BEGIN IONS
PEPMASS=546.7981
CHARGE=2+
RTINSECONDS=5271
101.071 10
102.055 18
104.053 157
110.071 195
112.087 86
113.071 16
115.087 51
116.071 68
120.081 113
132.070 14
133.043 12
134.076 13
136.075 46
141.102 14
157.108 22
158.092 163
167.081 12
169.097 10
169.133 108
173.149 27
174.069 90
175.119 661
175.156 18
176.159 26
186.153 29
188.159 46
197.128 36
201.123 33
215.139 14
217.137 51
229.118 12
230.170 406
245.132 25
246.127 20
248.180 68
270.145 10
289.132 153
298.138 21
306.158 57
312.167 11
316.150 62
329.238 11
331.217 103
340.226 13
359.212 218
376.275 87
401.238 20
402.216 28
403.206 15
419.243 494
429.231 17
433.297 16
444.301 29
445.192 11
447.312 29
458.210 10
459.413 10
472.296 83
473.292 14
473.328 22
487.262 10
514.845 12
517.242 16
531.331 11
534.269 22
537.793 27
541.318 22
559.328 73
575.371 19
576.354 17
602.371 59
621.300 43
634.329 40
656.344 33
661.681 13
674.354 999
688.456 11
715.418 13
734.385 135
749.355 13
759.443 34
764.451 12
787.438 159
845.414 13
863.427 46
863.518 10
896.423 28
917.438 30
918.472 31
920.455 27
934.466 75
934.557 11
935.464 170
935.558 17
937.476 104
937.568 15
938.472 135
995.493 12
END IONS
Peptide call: (+229.16)-ELSDIMR
Match probability: 0.99
PTMs: a TMT 6/10/11-plex tag on the N-terminus
Precursor error: -2.9 ppm
Share of listed intensity explained: 67%
Cleavages seen: 6 of 6
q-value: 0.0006
Source protein: Dedicator of cytokinesis protein 9 (Dock9, Q8BIK4)
Position in protein: 2045-2051
Organism: Mus musculus
Order taken from the database: none
Labelled peaks: y1 175.119; y2 306.158; y3 419.243; y4 534.269; y5 621.300; y6 734.385; b1 359.212; b2 472.296; b3 559.328; b4 674.354; b5 787.438; b6 918.472; y1-H2O 157.108; y1-NH3 158.092; y2-NH3 289.132; y3-NH3 402.216; y4-NH3 517.242; b3-H2O 541.318; b4-H2O 656.344; a1 331.217; a2 444.301; a3 531.331; a5 759.443; precursor-H2O 2+ 537.793; internal LS 201.123; internal IM-CO 217.137; internal DI 229.118; internal IM 245.132; internal LSD-H2O 298.138; internal LSD 316.150; internal LSDI 429.231; imm E 102.055; imm M 104.053; imm R-NH3 112.087; tag ion 230.170

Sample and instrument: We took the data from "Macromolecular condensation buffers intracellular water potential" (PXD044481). Sampled organism(s): Mus musculus. Experimental condition: material: primary lung fibroblasts; tmt channels: control, hypoosmotic, hyperosmotic, low temperature, high temperature (duplicates) mixed in one run. The digest was prepared with trypsin. Note that the data were acquired on Q Exactive with HCD fragmentation.